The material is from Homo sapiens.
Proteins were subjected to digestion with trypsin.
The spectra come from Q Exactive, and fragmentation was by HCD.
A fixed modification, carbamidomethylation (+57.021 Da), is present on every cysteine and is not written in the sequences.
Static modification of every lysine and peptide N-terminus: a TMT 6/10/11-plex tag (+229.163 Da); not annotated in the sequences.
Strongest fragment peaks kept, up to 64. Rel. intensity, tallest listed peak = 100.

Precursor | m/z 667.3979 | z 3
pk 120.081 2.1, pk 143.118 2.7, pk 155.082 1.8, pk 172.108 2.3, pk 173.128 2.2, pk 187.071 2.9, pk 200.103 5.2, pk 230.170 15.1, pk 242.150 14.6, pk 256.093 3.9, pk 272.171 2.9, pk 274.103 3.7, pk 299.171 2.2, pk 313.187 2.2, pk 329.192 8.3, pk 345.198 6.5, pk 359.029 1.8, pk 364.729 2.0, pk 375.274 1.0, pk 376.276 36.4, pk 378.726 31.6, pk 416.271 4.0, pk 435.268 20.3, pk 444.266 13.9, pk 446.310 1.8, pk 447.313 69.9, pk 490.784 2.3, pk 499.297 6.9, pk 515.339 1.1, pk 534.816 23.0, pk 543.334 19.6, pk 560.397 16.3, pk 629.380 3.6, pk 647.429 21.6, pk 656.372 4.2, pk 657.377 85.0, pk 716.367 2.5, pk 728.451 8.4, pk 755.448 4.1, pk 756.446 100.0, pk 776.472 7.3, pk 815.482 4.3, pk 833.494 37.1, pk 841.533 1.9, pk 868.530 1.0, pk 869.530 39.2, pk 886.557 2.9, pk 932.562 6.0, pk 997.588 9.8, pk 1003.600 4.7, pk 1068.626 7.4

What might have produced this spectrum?
DVVNVLQAVGESLAK
Probability correct: 99%
Competing matches: n/a

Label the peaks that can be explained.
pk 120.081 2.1 ?, pk 143.118 2.7 ?, pk 155.082 1.8 ?, pk 172.108 2.3 QA-CO internal, pk 173.128 2.2 ?, pk 187.071 2.9 GE internal, pk 200.103 5.2 QA internal, pk 230.170 15.1 tag ion, pk 242.150 14.6 LQ internal, pk 256.093 3.9 GES-H2O internal, pk 272.171 2.9 ?, pk 274.103 3.7 GES internal, pk 299.171 2.2 QAV internal, pk 313.187 2.2 VVN internal, pk 329.192 8.3 ?, pk 345.198 6.5 b1, pk 359.029 1.8 ?, pk 364.729 2.0 ?, pk 375.274 1.0 ?, pk 376.276 36.4 y1, pk 378.726 31.6 ?, pk 416.271 4.0 a2, pk 435.268 20.3 ?, pk 444.266 13.9 b2, pk 446.310 1.8 ?, pk 447.313 69.9 y2, pk 490.784 2.3 ?, pk 499.297 6.9 ?, pk 515.339 1.1 a3, pk 534.816 23.0 ?, pk 543.334 19.6 b3, pk 560.397 16.3 y3, pk 629.380 3.6 a4, pk 647.429 21.6 y4, pk 656.372 4.2 ?, pk 657.377 85.0 b4, pk 716.367 2.5 ?, pk 728.451 8.4 a5, pk 755.448 4.1 ?, pk 756.446 100.0 b5, pk 776.472 7.3 y5, pk 815.482 4.3 y6-H2O, pk 833.494 37.1 y6, pk 841.533 1.9 a6, pk 868.530 1.0 ?, pk 869.530 39.2 b6, pk 886.557 2.9 ?, pk 932.562 6.0 y7, pk 997.588 9.8 b7, pk 1003.600 4.7 y8, pk 1068.626 7.4 b8

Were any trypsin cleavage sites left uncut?
Missed sites: 0.

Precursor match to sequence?
The error is 0.0 ppm relative to the theoretical m/z of 667.3979.

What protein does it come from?
GRIP and coiled-coil domain-containing protein 2 (GCC2, Q8IWJ2), residues 778 to 792.

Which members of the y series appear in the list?
y1, y2, y3, y4, y5, y6, y7 and y8.